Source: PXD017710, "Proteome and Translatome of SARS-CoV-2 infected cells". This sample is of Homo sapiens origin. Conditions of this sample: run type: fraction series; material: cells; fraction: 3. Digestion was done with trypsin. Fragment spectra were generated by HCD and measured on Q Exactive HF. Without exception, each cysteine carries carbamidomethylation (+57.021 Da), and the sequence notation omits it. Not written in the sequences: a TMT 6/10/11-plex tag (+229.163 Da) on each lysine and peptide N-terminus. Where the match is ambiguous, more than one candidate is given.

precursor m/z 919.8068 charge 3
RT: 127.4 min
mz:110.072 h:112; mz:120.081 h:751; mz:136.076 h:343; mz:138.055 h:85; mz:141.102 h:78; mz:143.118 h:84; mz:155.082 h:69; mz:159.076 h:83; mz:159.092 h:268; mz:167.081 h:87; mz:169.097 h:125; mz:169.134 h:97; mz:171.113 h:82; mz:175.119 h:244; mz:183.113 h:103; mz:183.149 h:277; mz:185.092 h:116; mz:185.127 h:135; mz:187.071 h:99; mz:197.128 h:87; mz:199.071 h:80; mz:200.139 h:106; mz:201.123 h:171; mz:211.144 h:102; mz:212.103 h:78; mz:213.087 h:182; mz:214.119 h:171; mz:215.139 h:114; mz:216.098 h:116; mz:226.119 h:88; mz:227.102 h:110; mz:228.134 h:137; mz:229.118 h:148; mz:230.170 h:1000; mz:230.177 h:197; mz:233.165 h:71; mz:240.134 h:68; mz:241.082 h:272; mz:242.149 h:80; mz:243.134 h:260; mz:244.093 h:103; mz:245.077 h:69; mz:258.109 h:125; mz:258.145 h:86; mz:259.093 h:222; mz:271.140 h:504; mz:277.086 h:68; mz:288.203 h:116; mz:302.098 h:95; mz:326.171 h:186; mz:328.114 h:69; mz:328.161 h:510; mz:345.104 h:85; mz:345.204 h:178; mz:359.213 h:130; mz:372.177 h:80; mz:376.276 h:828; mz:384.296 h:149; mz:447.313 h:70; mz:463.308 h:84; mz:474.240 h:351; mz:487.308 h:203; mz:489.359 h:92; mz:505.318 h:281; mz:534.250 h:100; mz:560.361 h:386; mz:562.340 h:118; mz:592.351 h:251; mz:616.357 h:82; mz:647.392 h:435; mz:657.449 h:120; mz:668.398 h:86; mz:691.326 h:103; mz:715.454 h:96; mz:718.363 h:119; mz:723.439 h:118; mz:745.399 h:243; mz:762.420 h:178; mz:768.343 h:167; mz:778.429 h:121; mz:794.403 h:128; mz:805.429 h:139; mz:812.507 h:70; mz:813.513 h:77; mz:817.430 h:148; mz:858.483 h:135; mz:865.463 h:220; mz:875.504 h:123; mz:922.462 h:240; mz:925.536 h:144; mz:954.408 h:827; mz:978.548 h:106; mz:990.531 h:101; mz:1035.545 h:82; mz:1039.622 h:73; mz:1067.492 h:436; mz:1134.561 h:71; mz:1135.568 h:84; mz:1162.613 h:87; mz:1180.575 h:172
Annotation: 376.276 = y1 +K | 505.318 = y2 +E | 592.351 = y3 +S | 778.429 = y4 +W | 865.463 = y5 +S | 978.548 = y6 +I | 359.213 = b1 +E | 768.343 = b4 +MYD | 954.408 = b6 +AD | 1067.492 = b7 +L | 1180.575 = b8 +L | 487.308 = y2-H2O | 302.098 = internal DAD | 372.177 = internal LEE | 136.076 = Imm-Y | 159.092 = Imm-W | 230.170 = whole tag
Rank 1: EMYDADLLEEEVIISWSEK
Confidence: 0.99
Mods: only the fixed ones
Error: +4.1 ppm
Explained intensity: 31%
Bonds covered: 11 of 18
Precursor neutral mass: 2756.399 Da